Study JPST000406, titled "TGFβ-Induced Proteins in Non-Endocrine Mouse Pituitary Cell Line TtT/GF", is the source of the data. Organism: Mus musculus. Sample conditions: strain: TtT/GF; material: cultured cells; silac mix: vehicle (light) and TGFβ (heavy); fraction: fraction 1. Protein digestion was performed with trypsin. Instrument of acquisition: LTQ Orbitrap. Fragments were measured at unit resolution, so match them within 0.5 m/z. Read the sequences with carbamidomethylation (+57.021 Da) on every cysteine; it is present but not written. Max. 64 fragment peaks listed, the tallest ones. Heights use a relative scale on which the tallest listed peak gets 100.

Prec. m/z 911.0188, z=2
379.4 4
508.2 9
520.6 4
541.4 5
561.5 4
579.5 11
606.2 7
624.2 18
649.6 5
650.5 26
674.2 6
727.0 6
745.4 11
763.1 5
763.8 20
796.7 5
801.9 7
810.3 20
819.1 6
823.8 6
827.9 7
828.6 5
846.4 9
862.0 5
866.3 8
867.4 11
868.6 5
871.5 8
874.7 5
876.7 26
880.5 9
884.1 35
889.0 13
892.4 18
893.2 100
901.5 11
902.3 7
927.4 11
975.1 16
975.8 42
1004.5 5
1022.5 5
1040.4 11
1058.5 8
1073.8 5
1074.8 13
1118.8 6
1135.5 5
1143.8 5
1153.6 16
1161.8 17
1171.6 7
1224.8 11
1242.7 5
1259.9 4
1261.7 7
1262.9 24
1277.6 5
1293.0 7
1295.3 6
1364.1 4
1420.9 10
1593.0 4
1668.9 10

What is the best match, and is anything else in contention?
QSLETICLLLAYKIR 99%

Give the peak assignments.
541.4: b5-H2O+, 561.5: y4-H2O+, 579.5: y4+, 650.5: y5+, 763.8: y6+, 876.7: y7+, 902.3: precursor-H2O++, 1143.8: a10+, 1224.8: b11-H2O+, 1242.7: b11+, 1262.9: y10+, 1364.1: y11+

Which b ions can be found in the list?
b11.

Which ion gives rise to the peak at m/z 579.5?
m/z 579.5 = y4+; the last 4 residues (YKIR), charge 1+.